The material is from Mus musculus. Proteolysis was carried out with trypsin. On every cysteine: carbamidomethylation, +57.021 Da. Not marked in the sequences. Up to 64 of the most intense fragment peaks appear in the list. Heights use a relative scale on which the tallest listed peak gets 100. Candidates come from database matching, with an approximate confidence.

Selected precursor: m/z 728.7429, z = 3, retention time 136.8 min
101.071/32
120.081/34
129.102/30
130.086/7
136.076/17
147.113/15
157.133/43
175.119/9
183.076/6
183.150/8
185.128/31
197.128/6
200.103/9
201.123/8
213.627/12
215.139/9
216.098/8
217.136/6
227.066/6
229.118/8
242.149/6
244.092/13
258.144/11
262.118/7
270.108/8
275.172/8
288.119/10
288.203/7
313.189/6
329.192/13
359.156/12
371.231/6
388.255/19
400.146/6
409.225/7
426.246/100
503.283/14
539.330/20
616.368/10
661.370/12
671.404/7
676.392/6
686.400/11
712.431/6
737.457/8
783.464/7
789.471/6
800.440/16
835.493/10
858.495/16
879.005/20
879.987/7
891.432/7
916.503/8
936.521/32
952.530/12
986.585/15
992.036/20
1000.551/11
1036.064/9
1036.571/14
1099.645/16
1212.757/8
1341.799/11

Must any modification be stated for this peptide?
No, there is none to report.

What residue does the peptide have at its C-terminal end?
K, lysine.

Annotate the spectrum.
| m/z | ion |
|---|---|
| 101.071 | imm(Q) |
| 129.102 | y1-H2O |
| 130.086 | y1-NH3 |
| 147.113 | y1 |
| 157.133 | a2 |
| 185.128 | b2 |
| 258.144 | y2-NH3 |
| 275.172 | y2 |
| 313.189 | b3 |
| 371.231 | y3-NH3 |
| 388.255 | y3 |
| 503.283 | y4 |
| 616.368 | y5 |
| 671.404 | y11++ |
| 712.431 | y6-NH3 |
| 783.464 | y13-NH3++ |
| 835.493 | y14++ |
| 858.495 | y7 |
| 879.005 | y15++ |
| 936.521 | y16++ |
| 986.585 | y8 |
| 992.036 | y17-NH3++ |
| 1000.551 | y17++ |
| 1036.064 | y18++ |
| 1036.571 | y18++ isotope |
| 1212.757 | y10 |
| 1341.799 | y11 |

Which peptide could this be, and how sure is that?
LAQDSSQIELLKELLDLQK [99%]

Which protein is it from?
Ryanodine receptor 1 (Ryr1, E9PZQ0), residues 4006 to 4024.

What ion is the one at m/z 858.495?
The annotation at m/z 858.495 is y7, which stands for the last 7 residues (ELLDLQK), charge 1+.

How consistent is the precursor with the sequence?
The theoretical value, m/z 728.7422, yields a relative error of +0.9 ppm.